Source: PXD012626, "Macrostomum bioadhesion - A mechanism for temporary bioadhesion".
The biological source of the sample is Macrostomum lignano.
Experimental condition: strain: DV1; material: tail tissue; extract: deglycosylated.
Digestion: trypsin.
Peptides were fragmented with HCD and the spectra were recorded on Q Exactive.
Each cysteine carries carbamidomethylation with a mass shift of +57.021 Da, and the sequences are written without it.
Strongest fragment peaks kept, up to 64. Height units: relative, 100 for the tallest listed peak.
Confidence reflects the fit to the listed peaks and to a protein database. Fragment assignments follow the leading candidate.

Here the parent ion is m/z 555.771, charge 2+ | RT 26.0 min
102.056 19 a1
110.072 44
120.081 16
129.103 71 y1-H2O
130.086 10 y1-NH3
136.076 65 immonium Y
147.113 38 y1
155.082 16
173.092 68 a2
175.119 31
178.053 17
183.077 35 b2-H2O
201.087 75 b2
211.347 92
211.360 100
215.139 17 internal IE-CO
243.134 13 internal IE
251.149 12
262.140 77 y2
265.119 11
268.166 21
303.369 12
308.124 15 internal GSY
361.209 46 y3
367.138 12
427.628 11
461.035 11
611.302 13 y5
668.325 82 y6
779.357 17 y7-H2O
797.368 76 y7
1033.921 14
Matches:
  EAIEGSYVDK, probability 99%
PTMs: none | Elemental formula: C48H75N11O19 | Matched intensity: 64% | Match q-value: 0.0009 | Precursor neutral mass: 1109.527 Da